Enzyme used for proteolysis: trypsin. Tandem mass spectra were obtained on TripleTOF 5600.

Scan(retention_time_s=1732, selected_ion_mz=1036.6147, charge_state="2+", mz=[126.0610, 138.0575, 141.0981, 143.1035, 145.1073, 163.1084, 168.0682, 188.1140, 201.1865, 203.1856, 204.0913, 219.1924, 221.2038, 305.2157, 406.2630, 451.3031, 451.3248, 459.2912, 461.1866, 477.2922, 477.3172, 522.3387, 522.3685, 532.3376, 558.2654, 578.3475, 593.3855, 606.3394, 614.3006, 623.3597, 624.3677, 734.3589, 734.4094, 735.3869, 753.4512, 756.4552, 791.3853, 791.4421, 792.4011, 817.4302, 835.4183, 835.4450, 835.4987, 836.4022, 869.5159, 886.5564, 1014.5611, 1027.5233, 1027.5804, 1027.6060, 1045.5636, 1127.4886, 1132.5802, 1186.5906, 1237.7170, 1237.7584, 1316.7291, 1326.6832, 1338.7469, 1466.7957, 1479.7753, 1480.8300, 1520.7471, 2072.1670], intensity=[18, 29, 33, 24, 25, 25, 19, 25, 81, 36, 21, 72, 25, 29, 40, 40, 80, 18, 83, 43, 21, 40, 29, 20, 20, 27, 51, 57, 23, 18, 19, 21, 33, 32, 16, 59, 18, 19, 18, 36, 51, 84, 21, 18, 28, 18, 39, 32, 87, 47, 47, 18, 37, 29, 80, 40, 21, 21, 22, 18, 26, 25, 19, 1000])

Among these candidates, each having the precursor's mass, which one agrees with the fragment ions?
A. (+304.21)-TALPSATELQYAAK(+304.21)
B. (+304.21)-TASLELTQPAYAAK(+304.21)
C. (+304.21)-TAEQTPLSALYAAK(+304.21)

Option C: (+304.21)-TAEQTPLSALYAAK(+304.21). The b and y ion matches total 7 for A, 7 for B and 13 for C.

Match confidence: 99%
Peak annotations:
| m/z | ion |
|---|---|
| 451.3248 | y1 |
| 593.3855 | y3 |
| 756.4552 | y4 |
| 1027.6060 | y7 |
| 1237.7584 | y9 |
| 406.2630 | b1 |
| 477.2922 | b2 |
| 606.3394 | b3 |
| 734.4094 | b4 |
| 835.4450 | b5 |
| 1045.5636 | b7 |
| 1316.7291 | b10 |
| 1479.7753 | b11 |
| 459.2912 | b2-18 |
| 817.4302 | b5-18 |
| 578.3475 | a3 |
| 1027.5804 | p-18(2+) |